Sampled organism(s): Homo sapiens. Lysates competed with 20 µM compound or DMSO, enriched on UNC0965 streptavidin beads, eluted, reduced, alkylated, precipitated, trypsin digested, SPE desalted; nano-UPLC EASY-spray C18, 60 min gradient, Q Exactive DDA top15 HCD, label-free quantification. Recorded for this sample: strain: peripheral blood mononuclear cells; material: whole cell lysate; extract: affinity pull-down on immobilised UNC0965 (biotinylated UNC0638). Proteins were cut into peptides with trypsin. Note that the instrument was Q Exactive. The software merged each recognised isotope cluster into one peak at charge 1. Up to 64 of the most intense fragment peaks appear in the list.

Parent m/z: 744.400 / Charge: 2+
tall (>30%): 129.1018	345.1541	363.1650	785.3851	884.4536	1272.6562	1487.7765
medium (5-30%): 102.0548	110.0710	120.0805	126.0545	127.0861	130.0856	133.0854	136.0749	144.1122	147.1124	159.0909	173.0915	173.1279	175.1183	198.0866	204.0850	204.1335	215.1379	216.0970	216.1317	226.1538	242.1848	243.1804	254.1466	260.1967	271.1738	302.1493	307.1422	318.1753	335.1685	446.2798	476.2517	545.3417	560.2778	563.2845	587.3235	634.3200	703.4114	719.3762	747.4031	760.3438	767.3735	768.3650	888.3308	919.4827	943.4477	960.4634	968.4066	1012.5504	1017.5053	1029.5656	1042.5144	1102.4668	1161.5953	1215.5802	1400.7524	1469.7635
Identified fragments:
m/z 102.0548: imm(E)
m/z 129.1018: y1-H2O
m/z 130.0856: y1-NH3
m/z 147.1124: y1
m/z 159.0909: imm(W)
m/z 216.1317: b2
m/z 242.1848: y2-H2O
m/z 260.1967: y2
m/z 446.2798: y3
m/z 545.3417: y4
m/z 943.4477: b10
m/z 1012.5504: y9-NH3
m/z 1029.5656: y9
m/z 1042.5144: b11
m/z 1272.6562: y12
m/z 1400.7524: y13
m/z 1487.7765: precursor
Sequence: SKGGEGGELQVWIK [90%]
Molecular formula: C66H106N18O21
Matched intensity: 35%
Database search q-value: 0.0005
Protein match: Synaptotagmin-like protein 4 (SYTL4, Q96C24)
Location: 520-533
Protein's organism: Homo sapiens
Measured neutral mass: 1486.785 Da